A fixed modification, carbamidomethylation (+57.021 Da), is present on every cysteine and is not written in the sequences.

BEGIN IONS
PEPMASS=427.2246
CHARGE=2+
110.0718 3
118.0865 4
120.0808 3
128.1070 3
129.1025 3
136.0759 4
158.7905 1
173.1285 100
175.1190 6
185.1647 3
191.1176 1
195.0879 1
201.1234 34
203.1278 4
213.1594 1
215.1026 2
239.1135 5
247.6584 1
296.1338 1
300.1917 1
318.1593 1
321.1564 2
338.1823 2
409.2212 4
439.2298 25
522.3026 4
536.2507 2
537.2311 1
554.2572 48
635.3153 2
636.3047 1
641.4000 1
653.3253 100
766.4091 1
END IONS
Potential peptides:
  SLVDTYR	near certain
Molecular formula: C37H60N10O13
Calculated mass: 852.4341 Da
Bond coverage: 6 of 6
Residues the ladder does not order: none
Peak labels:
- 136.08: immonium Y
- 173.13: a2
- 175.12: y1
- 185.16: int LV-CO
- 201.12: b2
- 213.16: int LV
- 215.10: int VD
- 300.19: b3
- 318.16: y5-H2O 2+
- 321.16: y2-NH3
- 338.18: y2
- 439.23: y3
- 536.25: y4-H2O
- 537.23: y4-NH3
- 554.26: y4
- 635.32: y5-H2O
- 636.30: y5-NH3
- 653.33: y5
- 766.41: y6

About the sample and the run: Derived from Homo sapiens. Sample details: strain: HCT116; material: cells; treatment: DSP crosslinking; extract: immunoprecipitation, on-bead tryptic digest. For digestion, trypsin was used. What were the spectra measured on? Q Exactive Plus. Peaks come from MaxQuant's processed lists, in which most multiply charged fragments are given as 1+.